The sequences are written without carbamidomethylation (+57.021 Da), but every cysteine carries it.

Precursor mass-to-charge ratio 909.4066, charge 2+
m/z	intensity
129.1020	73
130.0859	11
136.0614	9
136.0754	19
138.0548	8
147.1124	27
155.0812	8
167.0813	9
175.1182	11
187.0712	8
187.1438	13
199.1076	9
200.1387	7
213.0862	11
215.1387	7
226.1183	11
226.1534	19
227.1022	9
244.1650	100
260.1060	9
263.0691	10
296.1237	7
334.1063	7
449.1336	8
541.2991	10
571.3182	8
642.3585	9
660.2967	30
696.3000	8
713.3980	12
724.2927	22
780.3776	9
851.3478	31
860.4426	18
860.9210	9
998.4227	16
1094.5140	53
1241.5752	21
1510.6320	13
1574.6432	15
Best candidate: GEM[Oxidation]DKFPTFNFEDPK [99%]
PTMs: oxidation on M3 | Chemical formula: C82H116N18O27S | Calculated mass: 1816.7978 Da | Explained intensity: 58% | Bonds covered: 7 of 14 | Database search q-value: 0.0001 | Protein's organism: Rattus norvegicus
What each peak is:
| m/z | ion |
|---|---|
| 129.1020 | y1-H2O |
| 130.0859 | y1-NH3 |
| 147.1124 | y1 |
| 187.0712 | b2 |
| 226.1534 | y2-H2O |
| 244.1650 | y2 |
| 334.1063 | b3 |
| 449.1336 | b4 |
| 660.2967 | b6-CH4SO |
| 696.3000 | a6 |
| 724.2927 | b6 |
| 1094.5140 | y9 |
| 1241.5752 | y10 |
| 1574.6432 | b13 |

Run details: The study's record names Macaca mulatta and Rattus norvegicus. Digest: trypsin. Data acquired on Q Exactive.